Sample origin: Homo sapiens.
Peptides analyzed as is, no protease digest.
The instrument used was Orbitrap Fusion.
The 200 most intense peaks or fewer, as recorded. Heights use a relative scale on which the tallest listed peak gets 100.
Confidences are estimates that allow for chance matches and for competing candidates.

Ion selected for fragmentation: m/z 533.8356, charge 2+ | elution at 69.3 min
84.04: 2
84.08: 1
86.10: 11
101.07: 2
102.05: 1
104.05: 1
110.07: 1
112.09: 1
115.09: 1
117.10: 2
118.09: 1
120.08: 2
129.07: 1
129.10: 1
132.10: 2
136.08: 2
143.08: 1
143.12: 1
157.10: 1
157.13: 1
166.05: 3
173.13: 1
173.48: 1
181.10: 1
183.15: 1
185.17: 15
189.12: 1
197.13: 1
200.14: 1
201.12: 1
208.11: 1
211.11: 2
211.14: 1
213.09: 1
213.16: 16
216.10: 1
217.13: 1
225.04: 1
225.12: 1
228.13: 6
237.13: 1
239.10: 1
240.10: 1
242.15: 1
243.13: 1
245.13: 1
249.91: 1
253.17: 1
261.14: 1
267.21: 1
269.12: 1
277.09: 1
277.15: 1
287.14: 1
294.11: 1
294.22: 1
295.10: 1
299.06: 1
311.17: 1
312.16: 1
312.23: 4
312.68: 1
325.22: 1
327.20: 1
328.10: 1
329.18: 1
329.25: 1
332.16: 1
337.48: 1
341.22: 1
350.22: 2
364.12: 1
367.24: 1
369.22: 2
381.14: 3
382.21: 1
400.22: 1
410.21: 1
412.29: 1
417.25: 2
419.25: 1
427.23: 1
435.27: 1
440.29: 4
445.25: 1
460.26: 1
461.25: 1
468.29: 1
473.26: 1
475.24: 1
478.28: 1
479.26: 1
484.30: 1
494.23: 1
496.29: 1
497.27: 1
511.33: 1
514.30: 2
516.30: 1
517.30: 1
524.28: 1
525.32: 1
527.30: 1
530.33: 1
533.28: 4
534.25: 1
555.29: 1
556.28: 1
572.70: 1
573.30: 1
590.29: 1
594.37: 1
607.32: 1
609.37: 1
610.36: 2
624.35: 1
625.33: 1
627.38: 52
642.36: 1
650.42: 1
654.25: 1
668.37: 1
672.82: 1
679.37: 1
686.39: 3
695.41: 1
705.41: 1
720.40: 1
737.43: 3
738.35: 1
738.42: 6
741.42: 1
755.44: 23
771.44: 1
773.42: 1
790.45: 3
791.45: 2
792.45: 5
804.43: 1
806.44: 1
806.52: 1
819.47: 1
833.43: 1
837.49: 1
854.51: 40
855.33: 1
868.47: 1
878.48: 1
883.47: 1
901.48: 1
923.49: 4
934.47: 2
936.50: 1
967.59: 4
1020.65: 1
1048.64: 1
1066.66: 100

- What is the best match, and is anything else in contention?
  - VLVQPLREL - firm

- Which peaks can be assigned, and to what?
  84.04 imm E-H2O; 86.10 imm L/I; 101.07 imm Q; 102.05 imm E; 112.09 imm R-NH3; 132.10 y1; 183.15 int. PL-CO; 185.17 a2; 200.14 int. VQ-CO; 211.14 int. PL; 213.16 b2; 228.13 int. VQ; 243.13 y2-H2O; 261.14 y2; 294.22 b3-H2O; 312.23 b3; 341.22 int. LVQ; 367.24 int. PLR; 369.22 y6-H2O 2+; 400.22 y3-NH3; 412.29 a4; 417.25 y3; 419.25 y7-NH3 2+; 440.29 b4; 468.29 b8 2+; 484.30 y8 2+; 496.29 int. PLRE; 525.32 p-NH3 2+; 530.33 y4; 609.37 y5-H2O; 610.36 y5-NH3; 627.38 y5; 650.42 b6; 737.43 y6-H2O; 738.42 y6-NH3; 755.44 y6; 806.52 b7; 837.49 y7-NH3; 854.51 y7; 967.59 y8; 1066.66 p

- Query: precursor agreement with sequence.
  Expected m/z 533.8346; deviation +1.9 ppm.

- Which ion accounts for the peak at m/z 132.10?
  m/z 132.10 represents y1, namely the last residue (L), charge 1+.